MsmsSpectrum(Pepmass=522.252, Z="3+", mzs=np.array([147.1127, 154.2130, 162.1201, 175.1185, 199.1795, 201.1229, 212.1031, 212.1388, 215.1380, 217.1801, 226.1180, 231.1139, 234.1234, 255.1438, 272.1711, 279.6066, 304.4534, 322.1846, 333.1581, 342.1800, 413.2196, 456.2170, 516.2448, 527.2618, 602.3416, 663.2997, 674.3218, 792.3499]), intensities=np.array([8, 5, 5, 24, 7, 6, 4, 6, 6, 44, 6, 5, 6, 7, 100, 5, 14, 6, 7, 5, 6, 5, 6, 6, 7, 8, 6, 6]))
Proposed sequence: GGPPFAFVEFEDPR
Probability correct: 99%
Molecular formula: C74H101N17O21 | Matched intensity: 56% | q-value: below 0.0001 | Precursor neutral mass: 1563.734 Da | Residues whose order the peaks leave open: G1-P3, P4-F5, E11-D12
Ion assignments:
175.1185  y1
212.1031  b3
255.1438  y2-NH3
272.1711  y2
342.1800  int. PPF
413.2196  int. PPFA
456.2170  b5
516.2448  y4
527.2618  b6
663.2997  y5
674.3218  b7
792.3499  y6

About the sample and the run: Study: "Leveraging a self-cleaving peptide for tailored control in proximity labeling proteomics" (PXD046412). The biological source of the sample is Homo sapiens. Conditions of this sample: material: cells; extract: streptavidin pull-down of biotinylated proteins. The sample was digested using trypsin. Run on Q Exactive HF. Fragments with a clear isotope pattern were recalculated as singly charged ions.